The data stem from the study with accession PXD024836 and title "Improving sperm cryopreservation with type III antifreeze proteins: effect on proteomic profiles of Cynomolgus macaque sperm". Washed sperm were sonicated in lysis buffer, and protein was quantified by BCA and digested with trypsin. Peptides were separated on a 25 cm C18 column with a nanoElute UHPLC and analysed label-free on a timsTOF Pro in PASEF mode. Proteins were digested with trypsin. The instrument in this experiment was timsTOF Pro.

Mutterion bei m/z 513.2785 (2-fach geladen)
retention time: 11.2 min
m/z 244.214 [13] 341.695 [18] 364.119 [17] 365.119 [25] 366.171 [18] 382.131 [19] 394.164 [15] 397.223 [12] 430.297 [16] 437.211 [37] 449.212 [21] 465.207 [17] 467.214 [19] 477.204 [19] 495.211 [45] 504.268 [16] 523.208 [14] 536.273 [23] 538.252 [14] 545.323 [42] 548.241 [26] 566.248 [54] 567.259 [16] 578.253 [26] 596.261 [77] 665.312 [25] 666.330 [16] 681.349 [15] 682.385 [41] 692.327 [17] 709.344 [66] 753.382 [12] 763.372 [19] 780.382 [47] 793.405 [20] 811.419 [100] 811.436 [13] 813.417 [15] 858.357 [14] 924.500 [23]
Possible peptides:
1) TLEHDLAVK 99%
Modifications: none
Mass error: -12.5 ppm
Matched intensity: 56%
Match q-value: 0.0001
Fragment matches:
y6 2+: 341.695
internal EHD-H2O: 364.119
internal HDL: 366.171
internal EHD: 382.131
y4: 430.297
internal HDLA: 437.211
parent-H2O 2+: 504.268
y5: 545.323
b5-H2O: 578.253
b5: 596.261
a6: 681.349
y6: 682.385
b6: 709.344
b7: 780.382
y7-H2O: 793.405
y7: 811.419
y8: 924.500